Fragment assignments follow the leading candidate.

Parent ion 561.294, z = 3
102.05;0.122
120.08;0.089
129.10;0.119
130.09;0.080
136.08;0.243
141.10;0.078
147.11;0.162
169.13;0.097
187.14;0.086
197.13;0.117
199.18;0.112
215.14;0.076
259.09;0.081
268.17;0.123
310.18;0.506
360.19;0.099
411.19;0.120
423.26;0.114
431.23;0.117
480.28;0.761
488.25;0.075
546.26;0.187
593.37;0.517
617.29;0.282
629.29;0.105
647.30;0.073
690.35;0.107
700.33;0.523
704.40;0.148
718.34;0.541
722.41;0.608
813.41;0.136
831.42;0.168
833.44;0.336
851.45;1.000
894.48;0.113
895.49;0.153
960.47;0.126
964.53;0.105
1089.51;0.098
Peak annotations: 147.11 (y1 +K) | 310.18 (y2 +Y) | 423.26 (y3 +L) | 480.28 (y4 +G) | 593.37 (y5 +L) | 722.41 (y6 +E) | 851.45 (y7 +E) | 964.53 (y8 +L) | 268.17 (b3 +APV) | 431.23 (b4 +Y) | 488.25 (b5 +G) | 617.29 (b6 +E) | 718.34 (b7 +T) | 831.42 (b8 +L) | 960.47 (b9 +E) | 1089.51 (b10 +E) | 129.10 (y1-H2O) | 130.09 (y1-NH3) | 704.40 (y6-H2O) | 833.44 (y7-H2O) | 700.33 (b7-H2O) | 813.41 (b8-H2O) | 141.10 (a2) | 690.35 (a7) | 169.13 (int(PV-CO)) | 187.14 (int(TL-CO)) | 197.13 (int(PV)) | 215.14 (int(TL)) | 259.09 (int(EE)) | 360.19 (int(PVY)) | 546.26 (int(PVYGE)) | 647.30 (int(PVYGET)) | 102.05 (Imm-E) | 136.08 (Imm-Y)
Shortlist:
#1 APVYGETLEELGLYK, 95%
Calculated mass: 1680.8611 Da
Intensity explained: 92%
Backbone bonds with an ion: 12 of 14
Neutral mass: 1680.860 Da
Stretches of unproven order: A1-V3

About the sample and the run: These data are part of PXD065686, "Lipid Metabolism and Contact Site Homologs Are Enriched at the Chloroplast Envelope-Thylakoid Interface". Material from Lathyrus oleraceus was analysed. Experimental condition: material: chloroplast membrane fraction; extract: sucrose gradient membrane fraction, in-gel tryptic digest. Digestion: trypsin. Acquisition instrument: Orbitrap Eclipse.